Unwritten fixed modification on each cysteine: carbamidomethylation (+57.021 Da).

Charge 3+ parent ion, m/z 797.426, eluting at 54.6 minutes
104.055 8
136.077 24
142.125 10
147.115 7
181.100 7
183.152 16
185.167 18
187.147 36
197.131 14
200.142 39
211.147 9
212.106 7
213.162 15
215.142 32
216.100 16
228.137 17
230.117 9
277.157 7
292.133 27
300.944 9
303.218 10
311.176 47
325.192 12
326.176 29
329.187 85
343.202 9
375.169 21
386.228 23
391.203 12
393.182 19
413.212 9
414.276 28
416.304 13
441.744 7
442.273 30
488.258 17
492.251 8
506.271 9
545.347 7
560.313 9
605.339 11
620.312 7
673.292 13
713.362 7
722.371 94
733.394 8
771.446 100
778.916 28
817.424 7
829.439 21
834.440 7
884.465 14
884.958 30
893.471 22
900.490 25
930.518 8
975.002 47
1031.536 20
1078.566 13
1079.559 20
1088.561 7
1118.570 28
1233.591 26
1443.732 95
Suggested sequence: LTNLYQTLPIDSMEPEEIRK
Conf.: confident, 99%
PTMs: none
Explained intensity: 92%
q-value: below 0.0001
Neutral mass: 2389.256 Da
Assigned peaks: {"771.45": "y6", "1443.73": "y12", "722.37": "y12++", "329.19": "b3", "975.00": "y16++", "311.18": "b3-H2O", "200.14": "y3-NH3++", "187.15": "a2", "215.14": "b2", "884.96": "y15-NH3++", "442.27": "b4", "326.18": "int. PID", "414.28": "a4", "778.92": "y13++", "1118.57": "y9", "292.13": "int. YQ", "1233.59": "y10", "900.49": "y7", "136.08": "Imm-Y", "386.23": "y6++", "893.47": "y15++", "829.44": "y14++", "375.17": "int. YQT-H2O", "1079.56": "y18-H2O++", "1031.54": "y8", "393.18": "int. YQT", "228.14": "int. NL", "183.15": "int. LP-CO", "216.10": "int. TN", "884.47": "y15-H2O++", "197.13": "b2-H2O", "416.30": "y3", "673.29": "int. PIDSME", "391.20": "int. NLY", "325.19": "int. QTL-H2O", "605.34": "b5", "303.22": "y2", "211.15": "int. LP", "230.12": "int. QT", "413.21": "int. PIDS", "343.20": "int. QTL", "506.27": "int. LYQT", "492.25": "int. TNLY", "104.06": "Imm-M", "733.39": "b6", "147.12": "y1", "713.36": "y12-H2O++", "545.35": "y4", "1088.56": "y18++", "277.16": "int. LY", "834.44": "b7", "441.74": "y7-H2O++", "212.11": "int. QT-H2O", "817.42": "b7-NH3"}

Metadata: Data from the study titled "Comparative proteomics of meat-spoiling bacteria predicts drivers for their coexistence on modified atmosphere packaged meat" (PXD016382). Experimental condition: material: bacterial cells; medium: meat simulation medium; time: exponential growth phase. Proteolysis was carried out with trypsin. Instrument = Q Exactive HF-X; fragmentation = HCD.